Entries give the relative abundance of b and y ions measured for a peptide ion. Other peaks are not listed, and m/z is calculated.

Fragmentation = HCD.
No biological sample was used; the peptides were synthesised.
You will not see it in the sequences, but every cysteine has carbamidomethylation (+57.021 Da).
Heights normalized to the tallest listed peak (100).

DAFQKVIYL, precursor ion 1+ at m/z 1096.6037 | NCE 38
187.071  56 = b(2) / 295.165  9 = y(2)
334.140  100 = b(3) / 462.198  37 = b(4)
590.293  11 = b(5) / 689.362  90 = b(6)
802.446  7 = b(7)

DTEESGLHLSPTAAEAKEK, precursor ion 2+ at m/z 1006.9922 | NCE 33
147.113  3 = y(1) / 217.082  9 = b(2)
276.155  22 = y(2) / 346.124  12 = b(3)
404.250  32 = y(3) / 475.167  11 = b(4)
475.287  45 = y(4) / 562.199  5 = b(5)
604.330  12 = y(5) / 619.221  16 = b(6)
641.344  26 = y(12)²⁺ / 669.812  5 = b(13)²⁺
675.367  14 = y(6) / 697.886  5 = y(13)²⁺
705.331  8 = b(14)²⁺ / 726.396  8 = y(14)²⁺
732.305  17 = b(7) / 746.404  11 = y(7)
769.912  24 = y(15)²⁺ / 834.434  11 = y(16)²⁺
847.452  5 = y(8) / 869.364  72 = b(8)
898.955  8 = y(17)²⁺ / 933.939  42 = b(18)²⁺
944.505  71 = y(9) / 949.479  31 = y(18)²⁺
982.448  61 = b(9) / 1031.537  100 = y(10)
1069.480  53 = b(10) / 1144.621  52 = y(11)
1267.580  6 = b(12) / 1281.680  46 = y(12)
1338.617  7 = b(13) / 1394.764  2 = y(13)
1409.654  9 = b(14) / 1451.785  7 = y(14)
1538.697  16 = b(15) / 1609.734  11 = b(16)

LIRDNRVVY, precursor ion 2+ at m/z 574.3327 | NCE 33
182.081  32 = y(1) / 227.175  11 = b(2)
281.150  18 = y(2) / 383.277  12 = b(3)
384.727  74 = b(6)²⁺ / 434.262  34 = b(7)²⁺
483.796  54 = b(8)²⁺ / 498.303  98 = b(4)
517.791  9 = y(8)²⁺ / 536.319  4 = y(4)
612.346  5 = b(5) / 650.362  100 = y(5)
765.389  34 = y(6)

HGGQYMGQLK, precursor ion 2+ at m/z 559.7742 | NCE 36
147.113  75 = y(1) / 195.088  93 = b(2)
252.109  13 = b(3) / 260.197  52 = y(2)
272.119  5 = b(5)²⁺ / 337.639  12 = b(6)²⁺
366.150  13 = b(7)²⁺ / 380.168  46 = b(4)
388.255  6 = y(3) / 445.277  43 = y(4)
543.231  100 = b(5) / 576.317  25 = y(5)
674.271  53 = b(6) / 731.293  49 = b(7)
739.381  25 = y(6) / 859.352  79 = b(8)
867.439  4 = y(7) / 924.461  26 = y(8)
972.436  8 = b(9) / 981.482  75 = y(9)

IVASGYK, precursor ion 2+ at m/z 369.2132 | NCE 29
147.113  28 = y(1) / 213.160  16 = b(2)
310.176  14 = y(2) / 367.198  13 = y(3)
454.230  22 = y(4) / 525.267  100 = y(5)
624.335  46 = y(6)

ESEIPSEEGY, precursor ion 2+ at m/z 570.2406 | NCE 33
182.081  100 = y(1) / 217.082  19 = b(2)
239.103  45 = y(2) / 346.124  55 = b(3)
368.145  5 = y(3) / 459.209  7 = b(4)
556.261  4 = b(5) / 643.293  3 = b(6)
681.273  45 = y(6) / 772.336  4 = b(7)

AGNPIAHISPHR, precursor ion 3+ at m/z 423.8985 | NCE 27
129.066  13 = b(2) / 175.119  8 = y(1)
205.119  2 = y(3)²⁺ / 243.109  10 = b(3)
248.635  1 = y(4)²⁺ / 305.177  1 = y(5)²⁺
312.178  1 = y(2) / 340.162  1 = b(4)
373.706  12 = y(6)²⁺ / 409.225  37 = y(7)²⁺
409.231  37 = y(3) / 453.246  1 = b(5)
465.767  10 = y(8)²⁺ / 496.263  25 = y(4)
514.293  100 = y(9)²⁺ / 571.315  15 = y(10)²⁺
599.826  21 = y(11)²⁺ / 609.347  17 = y(5)
661.342  2 = b(7) / 746.406  15 = y(6)
817.443  18 = y(7) / 930.527  2 = y(8)
1027.580  1 = y(9)

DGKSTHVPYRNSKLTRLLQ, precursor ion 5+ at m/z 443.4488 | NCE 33
147.076  51 = y(1) / 173.056  5 = b(2)
260.160  5 = y(2) / 301.151  4 = b(3)
313.648  100 = b(6)²⁺ / 363.182  20 = b(7)²⁺
372.242  2 = y(6)²⁺ / 381.196  1 = b(10)³⁺
388.183  3 = b(4) / 410.254  4 = y(10)³⁺
489.230  5 = b(5) / 496.960  24 = y(12)³⁺
529.346  3 = y(4) / 529.982  3 = y(13)³⁺
614.878  9 = y(10)²⁺ / 626.289  61 = b(6)
630.393  14 = y(5) / 638.362  2 = y(16)³⁺
652.025  1 = b(17)³⁺ / 696.410  6 = y(11)²⁺
725.358  4 = b(7) / 743.477  7 = y(6)
744.936  13 = y(12)²⁺ / 794.470  1 = y(13)²⁺

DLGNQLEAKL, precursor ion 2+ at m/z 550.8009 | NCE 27
132.102  7 = y(1) / 229.118  40 = b(2)
260.197  25 = y(2) / 286.140  8 = b(3)
331.234  20 = y(3) / 351.213  1 = y(6)²⁺
400.183  5 = b(4) / 408.235  1 = y(7)²⁺
436.745  4 = y(8)²⁺ / 460.277  16 = y(4)
485.254  2 = b(9)²⁺ / 493.287  5 = y(9)²⁺
528.241  7 = b(5) / 573.361  15 = y(5)
641.325  5 = b(6) / 701.419  10 = y(6)
770.368  5 = b(7) / 815.462  12 = y(7)
841.405  8 = b(8) / 872.484  100 = y(8)
969.500  2 = b(9)